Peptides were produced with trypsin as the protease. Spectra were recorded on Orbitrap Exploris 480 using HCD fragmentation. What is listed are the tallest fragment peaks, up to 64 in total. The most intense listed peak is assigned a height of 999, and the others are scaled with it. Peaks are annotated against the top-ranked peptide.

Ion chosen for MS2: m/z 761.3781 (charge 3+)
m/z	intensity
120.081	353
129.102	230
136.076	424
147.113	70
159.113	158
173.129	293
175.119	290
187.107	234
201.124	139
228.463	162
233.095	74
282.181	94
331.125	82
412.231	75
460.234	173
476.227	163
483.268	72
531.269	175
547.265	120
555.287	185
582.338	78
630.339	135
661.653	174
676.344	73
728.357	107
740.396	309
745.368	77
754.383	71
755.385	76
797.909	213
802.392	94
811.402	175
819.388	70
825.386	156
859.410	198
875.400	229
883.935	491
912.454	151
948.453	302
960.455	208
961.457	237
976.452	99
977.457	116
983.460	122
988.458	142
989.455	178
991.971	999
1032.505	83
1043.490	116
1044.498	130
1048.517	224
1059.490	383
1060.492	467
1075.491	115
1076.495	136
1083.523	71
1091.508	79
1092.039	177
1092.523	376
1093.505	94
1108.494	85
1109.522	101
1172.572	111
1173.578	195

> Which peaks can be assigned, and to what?
175.119	y1 +R
555.287	y8++
676.344	y10++ +IE
740.396	y11++ +K
797.909	y12++ +D
883.935	y14++ +GD
948.453	y15++ +E
991.971	y16++ +S
661.653	y16+++
1048.517	y17++ +I
1092.039	y18++ +S
728.357	y18+++
187.107	b2 +VS
1173.578	b11
1092.523	y8-NH3
983.460	y16-NH3++
1083.523	y18-NH3++
282.181	b3-H2O
159.113	a2
755.385	parent-H2O+++
173.129	int. SI-CO
201.124	int. SI
120.081	imm F
136.076	imm Y

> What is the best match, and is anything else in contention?
VSISEGDDKIEYRAWNPFR
Certainty: 0.99